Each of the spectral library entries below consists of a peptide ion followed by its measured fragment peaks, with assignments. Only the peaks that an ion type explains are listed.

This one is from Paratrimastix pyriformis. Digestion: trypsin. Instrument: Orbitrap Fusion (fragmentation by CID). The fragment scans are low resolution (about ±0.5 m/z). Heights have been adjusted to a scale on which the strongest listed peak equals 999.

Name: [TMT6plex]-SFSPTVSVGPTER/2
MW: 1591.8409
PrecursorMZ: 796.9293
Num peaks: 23
317.3 168 b1
436.3 114 a2
464.3 252 b2
485.4 61 y4-NH3
502.2 123 y4
523.4 205 a3
542.2 125 y5-NH3
551.4 485 b3
559.4 180 y5
658.3 88 y6
745.4 302 y7
787.9 951 precursor-H2O 2+
844.5 97 y8
848.5 307 b6
935.4 210 b7
1034.6 242 b8
1035.5 65 b8 M+1
1042.8 999 y10
1091.8 211 b9
1129.6 314 y11
1130.6 63 y11 M+1
1418.8 216 b12
1419.7 61 b12 M+1
ID confidence: very strong, 99%